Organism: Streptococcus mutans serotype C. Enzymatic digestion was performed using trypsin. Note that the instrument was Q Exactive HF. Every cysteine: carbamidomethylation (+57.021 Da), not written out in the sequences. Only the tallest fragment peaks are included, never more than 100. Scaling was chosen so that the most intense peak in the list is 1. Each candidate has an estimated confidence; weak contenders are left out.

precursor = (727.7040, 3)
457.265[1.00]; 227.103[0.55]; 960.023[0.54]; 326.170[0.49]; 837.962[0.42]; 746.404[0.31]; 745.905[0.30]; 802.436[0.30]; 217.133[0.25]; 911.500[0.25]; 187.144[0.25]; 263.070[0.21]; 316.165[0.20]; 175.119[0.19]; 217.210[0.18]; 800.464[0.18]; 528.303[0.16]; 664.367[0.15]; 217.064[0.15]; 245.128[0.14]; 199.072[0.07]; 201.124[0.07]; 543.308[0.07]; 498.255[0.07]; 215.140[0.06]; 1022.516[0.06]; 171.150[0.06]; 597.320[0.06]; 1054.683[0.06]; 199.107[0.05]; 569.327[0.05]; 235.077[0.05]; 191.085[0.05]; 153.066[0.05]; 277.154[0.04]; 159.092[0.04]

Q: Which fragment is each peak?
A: 175.119 is y1, 800.464 is y8, 543.308 is y10++, 664.367 is y12++, 745.905 is y13++, 802.436 is y14++, 837.962 is y15++, 911.500 is y16++, 960.023 is y17++, 263.070 is b2, 199.072 is b2-CH4SO, 235.077 is a2, 316.165 is internal PFA, 746.404 is y13++ M+1

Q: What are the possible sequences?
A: M[Oxidation]DPFAIYLEERPGTGSLIR
Assignment confidence: firm, 99%

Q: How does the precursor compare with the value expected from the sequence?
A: theoretical_mz=727.7051; error=-1.6 ppm.

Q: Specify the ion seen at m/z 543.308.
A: That peak, m/z 543.308, is y10++: the last 10 residues (ERPGTGSLIR), charge 2+.

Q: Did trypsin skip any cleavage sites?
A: None were missed.

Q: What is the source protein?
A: 1,4-alpha-glucan branching enzyme GlgB (glgB, Q8DT52), residues 99 to 117.